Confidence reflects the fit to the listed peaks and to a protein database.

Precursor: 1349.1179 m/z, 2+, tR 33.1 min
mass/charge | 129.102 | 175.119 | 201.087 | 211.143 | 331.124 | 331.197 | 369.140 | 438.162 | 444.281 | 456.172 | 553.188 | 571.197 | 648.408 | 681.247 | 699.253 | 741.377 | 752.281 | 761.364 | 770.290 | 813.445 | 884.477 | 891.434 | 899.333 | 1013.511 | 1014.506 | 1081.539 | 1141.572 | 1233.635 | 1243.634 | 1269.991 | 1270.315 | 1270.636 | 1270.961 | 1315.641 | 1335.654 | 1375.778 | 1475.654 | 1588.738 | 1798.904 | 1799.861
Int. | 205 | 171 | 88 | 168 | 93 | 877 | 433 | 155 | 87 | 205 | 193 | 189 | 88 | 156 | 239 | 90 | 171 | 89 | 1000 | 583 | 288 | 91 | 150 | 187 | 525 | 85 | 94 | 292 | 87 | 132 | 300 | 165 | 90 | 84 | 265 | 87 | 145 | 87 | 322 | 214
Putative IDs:
1. (pyro)-QGAESDQAEPIIC(cam)SSGAEAPANSLPSK (very high)
PTMs: cyclisation to pyroglutamate on the N-terminus and carbamidomethylation on C13
Mass error: -0.9 ppm
Explained intensity: 70%
Bonds covered: 15 of 26
Species: Homo sapiens
Neutral mass: 2696.221 Da
Residues the ladder does not order: Q1-E4, P10-I11, G16-A17, P20-S23, P25-K27
Fragment assignments: y1-H2O at 129.10; internal AE at 201.09; internal PI at 211.14; internal SDQ at 331.12; y3 at 331.20; b4 at 369.14; b5-H2O at 438.16; y4 at 444.28; b5 at 456.17; b6-H2O at 553.19; b6 at 571.20; b7-H2O at 681.25; b7 at 699.25; b8-H2O at 752.28; b8 at 770.29; y8 at 813.45; y9 at 884.48; y18-NH3²⁺ at 891.43; b9 at 899.33; y10 at 1013.51; y12 at 1141.57; y14 at 1315.64; y15 at 1475.65; y16 at 1588.74; y18 at 1798.90

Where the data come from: Derived from Homo sapiens. Conditions of this sample: run type: fraction series; strain: MHCC97H; material: cells; health: hepatocellular carcinoma; method: Q Exactive, data-dependent LC-MS/MS. Fragmented by HCD.